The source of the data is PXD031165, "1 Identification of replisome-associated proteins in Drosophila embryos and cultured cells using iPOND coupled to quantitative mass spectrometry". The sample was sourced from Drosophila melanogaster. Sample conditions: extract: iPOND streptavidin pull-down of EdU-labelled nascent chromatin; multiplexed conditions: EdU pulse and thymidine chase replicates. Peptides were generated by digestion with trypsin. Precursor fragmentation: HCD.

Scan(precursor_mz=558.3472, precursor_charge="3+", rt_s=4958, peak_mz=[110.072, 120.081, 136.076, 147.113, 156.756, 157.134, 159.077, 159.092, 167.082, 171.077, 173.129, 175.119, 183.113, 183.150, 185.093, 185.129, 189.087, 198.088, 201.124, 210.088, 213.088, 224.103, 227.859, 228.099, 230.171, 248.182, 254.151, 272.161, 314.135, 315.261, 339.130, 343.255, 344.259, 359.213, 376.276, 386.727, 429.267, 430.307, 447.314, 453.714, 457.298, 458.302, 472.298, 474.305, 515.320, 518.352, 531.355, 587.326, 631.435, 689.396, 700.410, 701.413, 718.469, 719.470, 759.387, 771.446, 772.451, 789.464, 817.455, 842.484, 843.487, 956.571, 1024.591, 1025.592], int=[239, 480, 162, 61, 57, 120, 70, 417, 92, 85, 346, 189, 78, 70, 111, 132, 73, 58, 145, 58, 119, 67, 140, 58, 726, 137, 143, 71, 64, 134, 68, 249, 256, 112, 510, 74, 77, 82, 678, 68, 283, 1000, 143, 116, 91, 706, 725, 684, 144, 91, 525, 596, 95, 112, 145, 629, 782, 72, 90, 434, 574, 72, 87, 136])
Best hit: (tmt)-ELDLAALSLAAK(tmt) (0.99)
Modified residues: a TMT 6/10/11-plex tag on the N-terminus and a TMT 6/10/11-plex tag on K12
Molecular formula: C70[13C]8H135N15[15N]2O22
Calculated mass: 1672.0177 Da
Protein match: Zinc finger CCCH domain-containing protein 15 homolog (CG8635, Q7JWR9)
Location: 321-332
Organism: Drosophila melanogaster
Residues whose order the peaks leave open: none
Interpreted peaks: 230.17 tag ion, 254.15 int(ALS-H2O), 272.16 int(ALS), 359.21 b1, 376.28 y1, 447.31 y2, 472.30 b2, 518.35 y3, 587.33 b3, 631.44 y4, 700.41 b4, 718.47 y5, 771.45 b5, 842.48 b6, 1024.59 b8-H2O